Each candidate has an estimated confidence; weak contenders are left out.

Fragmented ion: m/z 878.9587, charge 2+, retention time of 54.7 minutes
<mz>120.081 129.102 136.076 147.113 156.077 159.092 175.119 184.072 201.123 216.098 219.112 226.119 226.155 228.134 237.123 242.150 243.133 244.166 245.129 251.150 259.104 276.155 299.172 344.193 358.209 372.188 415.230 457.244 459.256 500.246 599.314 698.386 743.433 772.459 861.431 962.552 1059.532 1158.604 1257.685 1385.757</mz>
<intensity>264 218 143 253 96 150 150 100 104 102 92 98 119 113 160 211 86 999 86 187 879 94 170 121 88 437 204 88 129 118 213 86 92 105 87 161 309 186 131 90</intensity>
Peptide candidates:
  (carb)-SAGIQVVGDDLTVTNPK [99%]
PTMs: carbamylation on the N-terminus | Elemental formula: C74H125N21O28 | Calculated mass: 1755.9003 Da | Mass error: +1.5 ppm | Explained intensity: 67% | Bond coverage: 10 of 16 | From protein: Alpha-enolase (ENO1, P06733) | Taxon: Homo sapiens | Neutral mass: 1755.903 Da
Peak annotations:
mz,ion
129.10,y1-18
147.11,y1
184.07,b2-18
201.12,internal TV
216.10,internal TN
226.16,y2-18
228.13,internal QV
242.15,internal IQ
244.17,y2
259.10,b3
299.17,internal GIQ
344.19,a4
358.21,y3
372.19,b4
459.26,y4
500.25,b5
599.31,b6
698.39,b7
772.46,y7
1059.53,y10
1158.60,y11

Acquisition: The material is from Homo sapiens. Sample conditions: clinical group: histologically normal; time: adult; material: monocytes; extract: basic reversed-phase peptide fractionation; method: basic reversed-phase fractionation, LTQ Orbitrap Elite; fraction: 02. The fragmentation method was HCD.